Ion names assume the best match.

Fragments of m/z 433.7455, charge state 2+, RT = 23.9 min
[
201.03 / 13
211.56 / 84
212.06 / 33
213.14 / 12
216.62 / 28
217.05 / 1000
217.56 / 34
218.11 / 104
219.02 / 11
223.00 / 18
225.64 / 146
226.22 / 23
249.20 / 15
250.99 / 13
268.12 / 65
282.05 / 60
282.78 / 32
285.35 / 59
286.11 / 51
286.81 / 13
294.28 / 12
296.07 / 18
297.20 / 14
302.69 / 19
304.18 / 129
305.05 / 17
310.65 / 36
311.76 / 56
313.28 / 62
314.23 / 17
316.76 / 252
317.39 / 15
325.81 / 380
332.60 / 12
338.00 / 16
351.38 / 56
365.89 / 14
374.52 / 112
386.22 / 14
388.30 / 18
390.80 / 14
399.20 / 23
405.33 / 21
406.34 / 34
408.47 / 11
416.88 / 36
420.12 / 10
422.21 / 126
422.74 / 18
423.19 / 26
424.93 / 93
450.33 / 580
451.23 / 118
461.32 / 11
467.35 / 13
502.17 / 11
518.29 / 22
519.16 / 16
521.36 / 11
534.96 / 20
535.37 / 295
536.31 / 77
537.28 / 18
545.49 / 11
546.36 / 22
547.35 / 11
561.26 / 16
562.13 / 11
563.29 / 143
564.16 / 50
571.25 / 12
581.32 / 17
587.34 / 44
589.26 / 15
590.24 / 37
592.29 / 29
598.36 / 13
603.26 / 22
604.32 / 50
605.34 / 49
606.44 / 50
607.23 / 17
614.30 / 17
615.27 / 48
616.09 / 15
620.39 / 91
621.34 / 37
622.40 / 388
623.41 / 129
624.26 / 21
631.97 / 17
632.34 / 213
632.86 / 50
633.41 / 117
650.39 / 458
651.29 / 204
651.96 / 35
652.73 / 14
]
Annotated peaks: 217.05 -> y2; 304.18 -> y3; 313.28 -> b3; 450.33 -> b4; 563.29 -> b5; 650.39 -> b6; 325.81 -> b6(2+); 374.52 -> b7(2+); 399.20 -> y4-H2O; 546.36 -> b5-NH3; 632.34 -> b6-H2O; 285.35 -> a3; 535.37 -> a5; 424.93 -> parent-H2O(2+); 451.23 -> b4 13C; 564.16 -> b5 13C; 651.29 -> b6 13C
ID: RGVHLSPT
Conf.: 0.95
PTMs: none
Molecular formula: C37H63N13O11
Calculated mass: 865.4770 Da
Precursor mass error: -0.6 ppm
Share of listed intensity explained: 55%
Cleavage: one end was not made by the enzyme

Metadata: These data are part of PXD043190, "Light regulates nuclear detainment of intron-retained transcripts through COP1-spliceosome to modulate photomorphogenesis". This one is from Arabidopsis thaliana. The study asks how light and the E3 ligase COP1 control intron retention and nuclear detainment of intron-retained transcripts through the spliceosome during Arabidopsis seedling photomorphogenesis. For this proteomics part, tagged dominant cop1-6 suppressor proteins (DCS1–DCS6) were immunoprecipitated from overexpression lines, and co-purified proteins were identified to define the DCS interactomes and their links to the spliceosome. The sample: genotype: DCS5 overexpression (YFP tag); treatment: immunoprecipitation bait DCS5 (YFP tag). Cleavage enzyme: trypsin. Tandem mass spectra were obtained on Orbitrap Fusion by means of HCD fragmentation. Fragments were measured at unit resolution, so match them within 0.5 m/z.